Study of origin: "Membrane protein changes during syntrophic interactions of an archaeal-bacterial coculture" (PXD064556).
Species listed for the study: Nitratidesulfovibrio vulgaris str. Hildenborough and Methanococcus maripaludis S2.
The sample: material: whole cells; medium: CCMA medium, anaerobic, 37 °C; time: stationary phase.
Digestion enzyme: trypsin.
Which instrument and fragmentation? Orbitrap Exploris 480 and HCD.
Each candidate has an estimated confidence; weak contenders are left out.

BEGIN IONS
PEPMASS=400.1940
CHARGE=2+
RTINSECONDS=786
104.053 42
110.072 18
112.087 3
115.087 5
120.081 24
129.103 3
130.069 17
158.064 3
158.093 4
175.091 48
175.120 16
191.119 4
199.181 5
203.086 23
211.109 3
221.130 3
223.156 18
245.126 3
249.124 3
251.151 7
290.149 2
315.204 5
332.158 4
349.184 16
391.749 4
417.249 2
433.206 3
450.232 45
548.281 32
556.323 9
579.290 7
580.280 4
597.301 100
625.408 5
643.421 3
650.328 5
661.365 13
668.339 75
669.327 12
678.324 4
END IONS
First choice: MAFTSSR
Match probability: 0.99
Not ruled out: nothing close
Mods: none
Calculated monoisotopic mass: 798.3694 Da
Share of listed intensity explained: 71%
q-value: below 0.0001
Protein's organism: Nitratidesulfovibrio vulgaris
Precursor neutral mass: 798.373 Da
Annotated peaks:
  597.30 y5
  668.34 y6
  175.09 a2
  450.23 y4
  104.05 immonium M
  120.08 immonium F
  203.09 b2
  349.18 y3
  175.12 y1
  579.29 y5-H2O
  650.33 y6-H2O
  580.28 y5-NH3
  158.09 y1-NH3
  332.16 y3-NH3
  245.13 y2-NH3
  112.09 immonium R-NH3
  221.13 FT-CO internal
  249.12 FT internal
  433.21 y4-NH3
  290.15 y5-H2O++